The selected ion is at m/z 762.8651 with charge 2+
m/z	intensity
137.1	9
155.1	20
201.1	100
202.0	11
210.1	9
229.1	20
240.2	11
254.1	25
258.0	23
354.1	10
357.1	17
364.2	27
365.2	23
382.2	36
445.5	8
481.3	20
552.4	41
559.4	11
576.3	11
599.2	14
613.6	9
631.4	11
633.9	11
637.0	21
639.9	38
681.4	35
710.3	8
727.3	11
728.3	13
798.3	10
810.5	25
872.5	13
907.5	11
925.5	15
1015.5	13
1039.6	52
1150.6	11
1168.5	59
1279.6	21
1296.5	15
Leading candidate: DIQENDEEAVQVK(+8) - confident
Modified residues: a heavy SILAC label on K13; Theoretical neutral mass: 1523.7195 Da; Mass error: -2.5 ppm; Bond coverage: 11 of 12; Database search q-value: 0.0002; Protein match: 26S proteasome non-ATPase regulatory subunit 11 (PSMD11, O00231); Protein's organism: Homo sapiens; Residues the ladder does not order: D1-I2
Assignments: a2 at 201.1; y10 at 1168.5; y9 at 1039.6; y5 at 552.4; y11-H2O++ at 639.9; y3 at 382.2; y6 at 681.4; y3-H2O at 364.2; y7 at 810.5; y2 at 254.1; y11-NH3 at 1279.6; y4 at 481.3; y1 at 155.1; b2 at 229.1; b3 at 357.1; y8 at 925.5; y11 at 1296.5; y10-H2O at 1150.6; y8-H2O at 907.5; y1-H2O at 137.1

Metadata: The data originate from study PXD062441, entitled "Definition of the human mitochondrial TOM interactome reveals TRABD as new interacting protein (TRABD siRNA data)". The sample is from Homo sapiens. The study maps the human mitochondrial TOM complex interactome and identifies TRABD as a new interactor. In this dataset, HEK293 cells were treated with TRABD siRNA or non-targeting siRNA, SILAC labelled, and lysates were mixed to measure the effect of TRABD knockdown on the cellular proteome, in four biological replicates with a label switch. Sample conditions: strain: HEK293 Flp-In T-REx; material: whole cell lysate; medium: SILAC DMEM high glucose with 10% dialyzed FBS; time: 72 h after siRNA transfection; silac mix: TRABD siRNA versus non-targeting siRNA. Proteins were digested with trypsin. The peptide ions were fragmented by HCD; the mass spectrometer was Orbitrap Ascend. Fragment tolerance: 0.5 m/z.